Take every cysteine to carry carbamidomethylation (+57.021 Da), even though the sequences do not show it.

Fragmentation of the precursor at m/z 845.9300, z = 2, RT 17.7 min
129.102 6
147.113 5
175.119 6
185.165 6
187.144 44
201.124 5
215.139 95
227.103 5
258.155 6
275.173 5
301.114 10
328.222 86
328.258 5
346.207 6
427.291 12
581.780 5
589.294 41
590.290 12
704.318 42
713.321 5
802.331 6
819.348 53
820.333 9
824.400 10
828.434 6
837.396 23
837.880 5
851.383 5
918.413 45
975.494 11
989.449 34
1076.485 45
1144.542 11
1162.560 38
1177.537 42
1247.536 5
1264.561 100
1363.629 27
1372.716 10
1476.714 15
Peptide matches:
#1 TLLVSTSAVDN(deam)NEAQK | 0.90
#2 TLLVSTSAVDNN(deam)EAQK | 0.10
Molecular formula: C70H119N19O29 | Calculated mass: 1689.8421 Da | Bond coverage: 13 of 15 | Source protein: RNA-binding protein 26 (RBM26, Q5T8P6) | Position in protein: 710-725 | Species: Homo sapiens
Peak assignments (best match):
147.113 y1
275.173 y2
346.207 y3
589.294 y5
704.318 y6
819.348 y7
918.413 y8
989.449 y9
1076.485 y10
1177.537 y11
1264.561 y12
1363.629 y13
1476.714 y14
215.139 b2
328.222 b3
427.291 b4
129.102 y1-H2O
1247.536 y12-NH3
187.144 a2

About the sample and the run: Sample origin: Homo sapiens. Sample conditions: run type: fraction series; strain: HEK293; material: cells; fraction: 04. Protein digestion was performed with trypsin. Fragmentation was done with HCD.